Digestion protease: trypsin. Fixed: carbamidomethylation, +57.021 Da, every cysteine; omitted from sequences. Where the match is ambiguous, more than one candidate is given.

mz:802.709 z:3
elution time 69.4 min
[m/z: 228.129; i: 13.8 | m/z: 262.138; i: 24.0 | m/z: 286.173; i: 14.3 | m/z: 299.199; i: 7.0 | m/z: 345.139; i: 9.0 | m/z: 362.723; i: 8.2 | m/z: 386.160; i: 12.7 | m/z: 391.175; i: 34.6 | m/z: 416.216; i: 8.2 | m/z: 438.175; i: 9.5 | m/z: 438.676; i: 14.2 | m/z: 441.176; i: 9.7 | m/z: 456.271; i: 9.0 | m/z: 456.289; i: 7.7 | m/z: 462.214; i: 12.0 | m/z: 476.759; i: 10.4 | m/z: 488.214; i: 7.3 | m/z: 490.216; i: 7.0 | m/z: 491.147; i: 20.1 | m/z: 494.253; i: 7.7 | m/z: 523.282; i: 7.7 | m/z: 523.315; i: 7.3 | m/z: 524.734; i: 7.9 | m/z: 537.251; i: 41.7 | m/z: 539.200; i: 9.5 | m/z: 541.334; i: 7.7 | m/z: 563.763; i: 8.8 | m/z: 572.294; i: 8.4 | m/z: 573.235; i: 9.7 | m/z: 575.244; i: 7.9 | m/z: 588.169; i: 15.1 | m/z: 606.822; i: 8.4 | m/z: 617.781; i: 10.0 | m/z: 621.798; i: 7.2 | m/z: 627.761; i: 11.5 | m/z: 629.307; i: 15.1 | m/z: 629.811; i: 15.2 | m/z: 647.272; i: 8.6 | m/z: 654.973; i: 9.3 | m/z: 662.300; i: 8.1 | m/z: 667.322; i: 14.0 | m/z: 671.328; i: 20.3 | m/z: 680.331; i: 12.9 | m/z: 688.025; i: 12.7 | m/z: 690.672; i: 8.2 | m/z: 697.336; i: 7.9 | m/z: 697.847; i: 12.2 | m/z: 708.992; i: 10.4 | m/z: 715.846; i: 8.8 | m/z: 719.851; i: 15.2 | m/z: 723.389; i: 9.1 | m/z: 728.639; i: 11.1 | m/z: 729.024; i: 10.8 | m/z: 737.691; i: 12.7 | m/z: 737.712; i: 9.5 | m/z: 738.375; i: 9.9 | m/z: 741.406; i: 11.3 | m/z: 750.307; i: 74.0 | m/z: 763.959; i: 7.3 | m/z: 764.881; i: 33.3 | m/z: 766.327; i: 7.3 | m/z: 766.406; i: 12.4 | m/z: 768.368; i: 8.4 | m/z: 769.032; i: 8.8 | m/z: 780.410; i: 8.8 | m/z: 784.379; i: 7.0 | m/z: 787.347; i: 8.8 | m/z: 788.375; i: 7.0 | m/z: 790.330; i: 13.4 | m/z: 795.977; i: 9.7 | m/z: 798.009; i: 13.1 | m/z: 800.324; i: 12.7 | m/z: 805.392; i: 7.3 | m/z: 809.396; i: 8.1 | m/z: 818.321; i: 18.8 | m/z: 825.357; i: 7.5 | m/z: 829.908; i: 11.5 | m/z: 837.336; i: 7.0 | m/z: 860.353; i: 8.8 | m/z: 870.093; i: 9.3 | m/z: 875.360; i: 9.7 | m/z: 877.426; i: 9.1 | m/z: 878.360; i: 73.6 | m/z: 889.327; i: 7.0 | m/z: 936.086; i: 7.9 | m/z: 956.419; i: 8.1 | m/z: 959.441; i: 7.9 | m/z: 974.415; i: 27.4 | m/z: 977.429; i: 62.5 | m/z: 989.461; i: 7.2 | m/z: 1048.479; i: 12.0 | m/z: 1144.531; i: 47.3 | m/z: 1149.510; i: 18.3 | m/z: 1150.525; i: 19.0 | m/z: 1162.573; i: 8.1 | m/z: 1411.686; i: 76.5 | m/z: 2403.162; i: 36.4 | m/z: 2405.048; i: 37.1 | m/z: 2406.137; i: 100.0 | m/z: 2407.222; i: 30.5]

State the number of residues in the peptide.
Residues: 23.

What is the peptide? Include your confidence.
GCSADDIVGVVAITAVQCQAEDK [almost certain, 99%]

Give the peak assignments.
1411.686 b15-H2O
750.307 y6
878.360 y7
977.429 y8
1144.531 b12
391.175 y3
974.415 b10
262.138 y2
491.147 b5
818.321 b8
1149.510 y10
588.169 b6-H2O
286.173 int AIT
667.322 y12++
790.330 a8
800.324 b8-H2O
766.406 y14++
462.214 y4
1048.479 y9
875.360 b9
860.353 y7-H2O
956.419 b10-H2O
524.734 y9++
959.441 y8-H2O

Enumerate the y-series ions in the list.
y2, y3, y4, y6, y7, y8, y9, y10, y12 and y14.

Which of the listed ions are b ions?
b5, b8, b9, b10 and b12.

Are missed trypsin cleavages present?
It has none.

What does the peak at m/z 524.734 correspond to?
Peak at m/z 524.734, assigned y9++: the last 9 residues (AVQCQAEDK), charge 2+.